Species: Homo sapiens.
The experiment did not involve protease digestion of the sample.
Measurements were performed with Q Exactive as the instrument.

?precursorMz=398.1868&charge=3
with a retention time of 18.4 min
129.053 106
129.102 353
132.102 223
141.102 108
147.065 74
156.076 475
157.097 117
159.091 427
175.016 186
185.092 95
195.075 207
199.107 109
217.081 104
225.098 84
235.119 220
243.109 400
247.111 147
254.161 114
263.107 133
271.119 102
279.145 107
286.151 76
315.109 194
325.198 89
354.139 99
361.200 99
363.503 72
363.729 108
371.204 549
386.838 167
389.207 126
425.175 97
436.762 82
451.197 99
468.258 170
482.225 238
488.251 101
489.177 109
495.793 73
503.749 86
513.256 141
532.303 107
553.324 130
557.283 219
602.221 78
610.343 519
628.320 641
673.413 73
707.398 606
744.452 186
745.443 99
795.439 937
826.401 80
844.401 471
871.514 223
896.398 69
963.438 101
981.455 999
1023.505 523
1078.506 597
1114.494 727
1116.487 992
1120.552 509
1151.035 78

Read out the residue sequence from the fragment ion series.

The uncharged mass of the precursor at m/z 398.1868 (3+) is 1191.539 Da.

y ladder, read from the C-terminal end, beginning with water plus a proton (19.018):
y1 156.076: +137.058 = H
y2 243.109: +87.033 = S
y3 371.204: +128.095 = K
y4 557.283: +186.079 = W
y5 628.320: +71.037 = A
y7 844.401: +216.081 = a gap, perhaps C + L/I, or D + T, or E + S
y8 981.455: +137.054 = H
y9 1078.506: +97.051 = P
Delta (MH+ - last y): 114.04 = N

Together the steps give NPH[216.081 Da]AWKSH, with each open stretch written as its mass.

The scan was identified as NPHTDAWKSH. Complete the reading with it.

Gap 216.081 -> TD (216.075)
Total: 1191.542 Da calculated, 1191.539 Da from the precursor.

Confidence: secure, 99%
Peak identities: y1 at 156.076, imm W at 159.091, b2-NH3 at 195.075, y2-H2O at 225.098, y2 at 243.109, y4++ at 279.145, internal HTD at 354.139, y3 at 371.204, internal HTDA at 425.175, y8-H2O++ at 482.225, y4 at 557.283, y5 at 628.320, y7 at 844.401, y8-H2O at 963.438, y8 at 981.455, y9 at 1078.506